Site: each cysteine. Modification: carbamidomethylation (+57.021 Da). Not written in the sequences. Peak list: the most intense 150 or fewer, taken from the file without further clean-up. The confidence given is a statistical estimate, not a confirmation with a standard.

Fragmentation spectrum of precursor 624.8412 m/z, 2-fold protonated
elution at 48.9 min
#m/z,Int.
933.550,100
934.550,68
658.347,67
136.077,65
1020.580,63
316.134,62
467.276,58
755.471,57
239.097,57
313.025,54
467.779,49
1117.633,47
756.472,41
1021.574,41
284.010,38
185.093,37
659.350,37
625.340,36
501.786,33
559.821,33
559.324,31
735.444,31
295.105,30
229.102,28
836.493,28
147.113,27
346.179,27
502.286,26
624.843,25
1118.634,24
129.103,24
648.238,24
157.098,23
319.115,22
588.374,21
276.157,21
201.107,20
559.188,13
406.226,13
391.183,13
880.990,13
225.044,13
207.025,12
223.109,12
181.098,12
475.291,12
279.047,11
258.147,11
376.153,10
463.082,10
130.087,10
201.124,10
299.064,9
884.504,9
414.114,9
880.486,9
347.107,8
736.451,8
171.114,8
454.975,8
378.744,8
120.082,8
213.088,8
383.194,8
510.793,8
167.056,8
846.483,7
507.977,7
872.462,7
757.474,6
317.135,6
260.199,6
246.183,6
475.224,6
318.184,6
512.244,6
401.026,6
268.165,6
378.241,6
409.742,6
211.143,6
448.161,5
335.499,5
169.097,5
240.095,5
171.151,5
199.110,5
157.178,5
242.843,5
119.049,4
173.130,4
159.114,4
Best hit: MPSPTFLTQVK
Chance of being right: 0.99
PTMs: none
Molecular formula: C57H93N13O16S
Calculated monoisotopic mass: 1247.6584 Da
Explained intensity: 51%
Protein: Apolipoprotein C-II (APOC2, P02655)
Residues: 31-41
Taxon: Homo sapiens
Neutral mass: 1247.668 Da
Marked peaks: 120.08 Imm-F; 129.10 y1-H2O; 130.09 y1-NH3; 147.11 y1; 201.11 a2; 229.10 b2; 246.18 y2; 316.13 b3; 317.14 b3 isotope; 346.18 internal PTF; 383.19 internal PSPT; 409.74 y7-H2O(2+); 467.28 y8(2+); 467.78 y8(2+) isotope; 475.29 y4; 501.79 y9-H2O(2+); 502.29 y9-H2O(2+) isotope; 510.79 y9(2+); 559.32 y10(2+); 559.82 y10(2+) isotope; 588.37 y5; 624.84 p(2+); 625.34 p(2+) isotope; 735.44 y6; 736.45 y6 isotope; 836.49 y7; 933.55 y8; 934.55 y8 isotope; 1020.58 y9; 1021.57 y9 isotope; 1117.63 y10; 1118.63 y10 isotope

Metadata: Organism of origin: Homo sapiens. How were the ions fragmented? By HCD.